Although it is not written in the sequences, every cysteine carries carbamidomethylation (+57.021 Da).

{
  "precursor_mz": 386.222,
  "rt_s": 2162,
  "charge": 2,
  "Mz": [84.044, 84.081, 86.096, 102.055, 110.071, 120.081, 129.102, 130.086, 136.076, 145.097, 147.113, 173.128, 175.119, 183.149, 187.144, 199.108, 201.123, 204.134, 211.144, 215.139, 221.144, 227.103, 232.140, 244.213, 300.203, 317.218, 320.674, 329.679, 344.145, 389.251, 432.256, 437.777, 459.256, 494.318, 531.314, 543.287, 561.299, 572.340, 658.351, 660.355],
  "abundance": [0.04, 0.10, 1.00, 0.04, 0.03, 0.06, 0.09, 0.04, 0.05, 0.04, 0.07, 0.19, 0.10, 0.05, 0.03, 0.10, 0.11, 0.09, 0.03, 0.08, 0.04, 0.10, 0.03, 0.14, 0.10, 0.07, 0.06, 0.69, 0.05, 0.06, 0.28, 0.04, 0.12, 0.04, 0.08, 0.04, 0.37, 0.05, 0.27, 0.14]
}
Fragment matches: 175.119 = y(1)+, 232.140 = y(2)+, 432.256 = y(4)+, 561.299 = y(5)+, 658.351 = y(6)+, 329.679 = y(6)++, 211.144 = b(2)+, 543.287 = y(5)-H2O+, 320.674 = y(6)-H2O++, 183.149 = a(2)+, 173.128 = int SL-CO, 199.108 = int PE-CO, 201.123 = int SL, 227.103 = int PE, 84.044 = immonium E-H2O, 86.096 = immonium L/I, 102.055 = immonium E
Likeliest peptide: LPESLGR
Probability correct: 0.99
Modifications: none; Theoretical neutral mass: 770.4287 Da; Observed mass: 770.429 Da; Order not fixed by the main ion series: S4-L5

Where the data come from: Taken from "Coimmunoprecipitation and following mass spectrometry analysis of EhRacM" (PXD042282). The sample was sourced from Entamoeba histolytica HM-1:IMSS. Experimental condition: strain: HM-1:IMSS; material: trophozoites; genotype: HA-EhRacM overexpression; treatment: DSP crosslinking; medium: BIS medium; extract: anti-HA co-immunoprecipitation eluate. Proteins were cut into peptides with trypsin. The mass spectrometer was Orbitrap Fusion Lumos.